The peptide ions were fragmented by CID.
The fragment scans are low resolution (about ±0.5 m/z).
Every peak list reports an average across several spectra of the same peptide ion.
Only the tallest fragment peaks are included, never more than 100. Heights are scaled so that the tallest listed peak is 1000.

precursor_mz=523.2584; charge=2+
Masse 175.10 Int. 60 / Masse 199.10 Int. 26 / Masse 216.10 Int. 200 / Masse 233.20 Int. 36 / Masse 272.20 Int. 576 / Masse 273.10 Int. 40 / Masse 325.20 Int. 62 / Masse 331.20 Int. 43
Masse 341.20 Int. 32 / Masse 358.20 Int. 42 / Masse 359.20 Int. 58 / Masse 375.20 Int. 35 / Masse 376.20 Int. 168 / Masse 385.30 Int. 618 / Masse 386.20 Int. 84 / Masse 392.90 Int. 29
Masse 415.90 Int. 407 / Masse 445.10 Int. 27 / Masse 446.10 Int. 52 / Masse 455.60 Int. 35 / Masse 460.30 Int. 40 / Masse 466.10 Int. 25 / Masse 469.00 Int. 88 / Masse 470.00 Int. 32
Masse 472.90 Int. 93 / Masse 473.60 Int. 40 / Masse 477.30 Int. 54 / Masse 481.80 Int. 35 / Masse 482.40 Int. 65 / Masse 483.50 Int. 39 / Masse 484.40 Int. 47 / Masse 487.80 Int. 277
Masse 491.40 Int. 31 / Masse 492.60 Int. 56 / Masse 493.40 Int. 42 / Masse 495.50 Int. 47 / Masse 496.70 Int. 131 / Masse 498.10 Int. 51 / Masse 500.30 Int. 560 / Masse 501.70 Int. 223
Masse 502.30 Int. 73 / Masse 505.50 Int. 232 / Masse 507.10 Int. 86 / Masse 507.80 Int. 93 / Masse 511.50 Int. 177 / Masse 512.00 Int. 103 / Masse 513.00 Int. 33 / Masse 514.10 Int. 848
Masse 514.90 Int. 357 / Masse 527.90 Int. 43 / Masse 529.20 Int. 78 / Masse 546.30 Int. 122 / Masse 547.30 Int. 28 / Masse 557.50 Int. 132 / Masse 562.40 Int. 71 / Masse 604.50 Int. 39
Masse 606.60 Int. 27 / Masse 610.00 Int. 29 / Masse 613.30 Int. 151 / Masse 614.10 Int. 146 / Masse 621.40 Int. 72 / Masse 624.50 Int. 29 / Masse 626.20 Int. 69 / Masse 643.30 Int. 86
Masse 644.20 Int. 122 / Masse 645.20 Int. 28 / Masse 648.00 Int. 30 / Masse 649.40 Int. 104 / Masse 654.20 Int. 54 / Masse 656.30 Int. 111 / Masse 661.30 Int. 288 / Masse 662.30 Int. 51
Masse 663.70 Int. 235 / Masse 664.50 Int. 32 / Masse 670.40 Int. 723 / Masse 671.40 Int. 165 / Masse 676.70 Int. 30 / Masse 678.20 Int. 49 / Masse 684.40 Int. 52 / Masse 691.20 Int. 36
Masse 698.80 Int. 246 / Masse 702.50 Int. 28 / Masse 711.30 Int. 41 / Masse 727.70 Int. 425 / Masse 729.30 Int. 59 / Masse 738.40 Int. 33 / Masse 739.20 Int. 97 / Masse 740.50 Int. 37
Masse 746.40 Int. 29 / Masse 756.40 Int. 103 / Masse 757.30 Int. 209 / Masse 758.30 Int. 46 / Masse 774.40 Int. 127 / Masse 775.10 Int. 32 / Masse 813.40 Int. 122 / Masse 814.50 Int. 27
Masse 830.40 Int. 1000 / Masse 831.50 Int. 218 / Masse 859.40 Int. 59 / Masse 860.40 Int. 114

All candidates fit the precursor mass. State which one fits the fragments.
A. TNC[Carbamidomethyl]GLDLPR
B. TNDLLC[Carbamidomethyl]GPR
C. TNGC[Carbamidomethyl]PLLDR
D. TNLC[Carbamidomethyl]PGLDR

TNC[Carbamidomethyl]GLDLPR, listed as A. Matched ions (b and y): 14 for A, 10 for B, 9 for C and 10 for D.

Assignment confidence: very high
Identified fragments:
ion	m/z
y(1)	175.10
b(2)-17	199.10
b(2)	216.10
y(2)	272.20
b(3)-18	358.20
b(3)-17	359.20
b(3)	376.20
y(3)	385.30
y(3)+i	386.20
y(7)(2+)	415.90
y(8)(2+)	472.90
y(4)	500.30
p-18(2+)	514.10
b(5)-17	529.20
b(5)	546.30
b(5)+i	547.30
y(5)	613.30
b(6)-18	643.30
b(6)-17	644.20
b(6)-17+i	645.20
b(6)	661.30
b(6)+i	662.30
y(6)	670.40
y(6)+i	671.40
b(7)-18	756.40
b(7)-17	757.30
b(7)-17+i	758.30
b(7)	774.40
y(7)-17	813.40
y(7)-17+i	814.50
y(7)	830.40
y(7)+i	831.50